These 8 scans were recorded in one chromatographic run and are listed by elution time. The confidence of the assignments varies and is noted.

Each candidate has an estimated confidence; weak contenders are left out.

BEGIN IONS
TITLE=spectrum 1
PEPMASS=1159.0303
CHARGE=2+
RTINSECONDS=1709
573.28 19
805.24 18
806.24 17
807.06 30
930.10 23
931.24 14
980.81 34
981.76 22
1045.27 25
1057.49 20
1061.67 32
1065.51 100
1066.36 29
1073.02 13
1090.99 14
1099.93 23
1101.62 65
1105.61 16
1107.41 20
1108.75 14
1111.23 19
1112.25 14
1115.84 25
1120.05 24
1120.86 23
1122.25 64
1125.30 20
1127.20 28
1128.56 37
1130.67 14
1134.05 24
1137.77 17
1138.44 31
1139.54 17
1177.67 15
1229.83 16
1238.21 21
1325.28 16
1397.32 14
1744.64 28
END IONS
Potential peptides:
1) NAKGAEDYPDPPLPHSYSSDR selected as M+1 (very low, 30%)
2) LGELC(cam)SEPPEHSESTSGSKER selected as M+1 (very low, 10%)
Explained peaks (top candidate): y9+ (1061.67) | y20++ (1101.62) | y14-H2O++ (807.06)

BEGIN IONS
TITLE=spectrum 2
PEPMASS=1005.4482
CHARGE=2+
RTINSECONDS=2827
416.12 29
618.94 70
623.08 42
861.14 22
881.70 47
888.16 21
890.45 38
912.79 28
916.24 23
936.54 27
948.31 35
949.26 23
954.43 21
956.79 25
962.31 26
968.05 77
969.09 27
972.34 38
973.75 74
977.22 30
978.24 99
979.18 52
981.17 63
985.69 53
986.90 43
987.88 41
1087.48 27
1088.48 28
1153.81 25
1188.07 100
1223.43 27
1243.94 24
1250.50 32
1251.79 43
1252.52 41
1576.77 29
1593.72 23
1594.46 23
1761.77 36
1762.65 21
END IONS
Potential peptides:
1) GQC(cam)PSTQYPSQDMLPGSR selected as M+1 (low, 60%)
Explained peaks: y4+ (416.12) | y10+ (1087.48) | y11+ +Y (1250.50) | y16++ (912.79) | b14+ (1593.72) | b10-H2O+ (1088.48) | b14-NH3+ (1576.77)

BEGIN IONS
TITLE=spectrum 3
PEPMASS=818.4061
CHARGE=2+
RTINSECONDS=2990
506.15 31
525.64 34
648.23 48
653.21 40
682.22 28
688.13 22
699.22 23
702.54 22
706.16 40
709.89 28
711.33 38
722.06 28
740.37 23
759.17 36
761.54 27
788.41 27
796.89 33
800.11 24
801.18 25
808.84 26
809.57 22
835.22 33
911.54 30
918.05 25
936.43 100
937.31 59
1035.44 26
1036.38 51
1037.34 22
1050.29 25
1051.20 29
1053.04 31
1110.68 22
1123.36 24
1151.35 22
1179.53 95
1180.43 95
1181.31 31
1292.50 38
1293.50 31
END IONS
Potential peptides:
1) VNQ(deam)IGSVTESLQAC(cam)K selected as M+1 (low, 50%)
Explained peaks: y4+ (506.15) | y6+ +SL (706.16) | y7+ +E (835.22) | y8+ +T (936.43) | y9+ +V (1035.44) | y11+ +GS (1179.53) | y12+ +I (1292.50) | y13++ +Q(deam) (711.33) | b7+ (699.22) | b8+ +T (800.11) | y6-H2O+ (688.13) | b7-NH3+ (682.22) | precursor-H2O++ (808.84) | y8+ isotope (937.31) | y12+ isotope (1293.50)

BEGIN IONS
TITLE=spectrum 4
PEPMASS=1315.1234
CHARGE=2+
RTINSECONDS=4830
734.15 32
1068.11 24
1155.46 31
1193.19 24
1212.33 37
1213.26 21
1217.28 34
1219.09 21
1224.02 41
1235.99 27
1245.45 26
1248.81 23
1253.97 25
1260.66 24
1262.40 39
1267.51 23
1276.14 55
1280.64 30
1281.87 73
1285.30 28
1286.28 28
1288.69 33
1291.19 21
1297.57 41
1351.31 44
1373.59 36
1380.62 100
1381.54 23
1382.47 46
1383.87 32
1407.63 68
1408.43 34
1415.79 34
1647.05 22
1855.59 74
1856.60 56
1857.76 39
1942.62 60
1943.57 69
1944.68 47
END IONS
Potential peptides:
1) LMLQSISPSDAGEYTAMVGQLEC(cam)K selected as M+1 (very low, 35%)
Explained peaks: y6+ (734.15) | y17+ (1855.59) | y18+ +S (1942.62) | y23-H2O++ (1248.81) | y17+ isotope (1856.60) | y18+ isotope (1943.57)

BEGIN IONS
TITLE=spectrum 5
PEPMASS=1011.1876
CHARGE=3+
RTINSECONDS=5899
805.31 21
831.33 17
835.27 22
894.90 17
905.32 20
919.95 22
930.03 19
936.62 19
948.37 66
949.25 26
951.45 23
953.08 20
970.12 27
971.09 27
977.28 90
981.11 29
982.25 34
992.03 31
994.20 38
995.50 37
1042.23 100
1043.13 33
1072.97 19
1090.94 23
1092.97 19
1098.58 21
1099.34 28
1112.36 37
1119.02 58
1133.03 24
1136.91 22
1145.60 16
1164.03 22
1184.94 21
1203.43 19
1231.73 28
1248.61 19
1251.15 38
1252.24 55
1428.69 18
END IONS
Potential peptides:
1) AFADAMEVIPSTLAENAGLNPISTVTELR selected as M+1 (low, 50%)
Explained peaks: y7+ (805.31) | y20++ (1042.23) | y21++ +I (1098.58) | b8+ (835.27) | b9+ +I (948.37) | b16++ (831.33) | b18++ +AG (894.90) | b19++ +L (951.45) | b28++ (1428.69) | b9+ isotope (949.25)

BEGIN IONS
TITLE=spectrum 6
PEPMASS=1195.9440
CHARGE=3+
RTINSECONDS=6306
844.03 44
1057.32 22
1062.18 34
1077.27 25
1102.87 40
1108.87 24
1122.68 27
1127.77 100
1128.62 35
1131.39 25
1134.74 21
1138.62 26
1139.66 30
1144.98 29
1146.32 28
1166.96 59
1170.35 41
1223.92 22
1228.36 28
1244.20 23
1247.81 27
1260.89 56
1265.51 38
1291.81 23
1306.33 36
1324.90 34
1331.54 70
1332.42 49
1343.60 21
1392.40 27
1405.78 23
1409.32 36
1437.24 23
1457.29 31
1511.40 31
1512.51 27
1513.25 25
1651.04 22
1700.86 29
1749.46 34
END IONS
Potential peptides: no reliable match

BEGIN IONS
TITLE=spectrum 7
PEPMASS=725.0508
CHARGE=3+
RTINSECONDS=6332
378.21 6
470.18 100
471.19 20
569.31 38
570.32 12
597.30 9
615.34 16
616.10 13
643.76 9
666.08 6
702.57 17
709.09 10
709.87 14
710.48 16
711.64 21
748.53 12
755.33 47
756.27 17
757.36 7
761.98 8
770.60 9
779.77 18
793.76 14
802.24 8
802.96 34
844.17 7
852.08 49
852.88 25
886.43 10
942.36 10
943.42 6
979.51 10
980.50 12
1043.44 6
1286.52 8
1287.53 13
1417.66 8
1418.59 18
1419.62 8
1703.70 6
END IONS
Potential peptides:
1) TLWTILDVTDQ(deam)MWVPVVR (fairly high, 90%)
PTMs: deamidation on Q11; Calculated mass: 2172.1289 Da; Residues the ladder does not order: T1-L2, W3-I5, L6-D7, D10-Q11, P15-R18
Explained peaks: y4+ (470.18) | y5+ +V (569.31) | y6+ +W (755.33) | y6++ (378.21) | y7+ +M (886.43) | y11++ (666.08) | y13++ +LD (779.77) | y16++ +WTI (980.50) | b5+ (615.34) | b8+ +LDV (942.36) | b9+ +T (1043.44) | b11+ +DQ(deam) (1287.53) | b12+ +M (1418.59) | b12++ (709.87) | b13++ +W (802.96) | b14+ +V (1703.70) | b14++ (852.08) | b5-H2O+ (597.30) | b13-H2O++ (793.76) | y4+ isotope (471.19) | y5+ isotope (570.32) | y6+ isotope (756.27) | b8+ isotope (943.42) | b12+ isotope (1419.62)

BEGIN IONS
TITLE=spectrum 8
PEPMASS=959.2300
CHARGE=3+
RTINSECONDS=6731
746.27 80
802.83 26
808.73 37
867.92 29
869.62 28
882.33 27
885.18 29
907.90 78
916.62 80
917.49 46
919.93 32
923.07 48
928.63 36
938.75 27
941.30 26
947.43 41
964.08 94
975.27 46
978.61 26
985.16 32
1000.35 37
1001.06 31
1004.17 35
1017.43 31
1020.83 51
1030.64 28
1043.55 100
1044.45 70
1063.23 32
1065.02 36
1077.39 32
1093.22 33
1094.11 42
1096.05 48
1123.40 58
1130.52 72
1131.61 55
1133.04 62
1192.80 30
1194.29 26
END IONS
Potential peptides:
1) DYVISLGVVKPLLSFISPSIPITFLR selected as M+1 (low, 40%)
Explained peaks: y6+ (746.27) | y9+ +PSI (1043.55) | y10+ +S (1130.52) | y22++ (1192.80) | b17++ (916.62) | b20++ +PSI (1065.02) | y9+ isotope (1044.45) | y10+ isotope (1131.61)

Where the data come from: Digestion: trypsin. For these spectra the fragmentation method was CID. The fragment scans are low resolution (about ±0.5 m/z).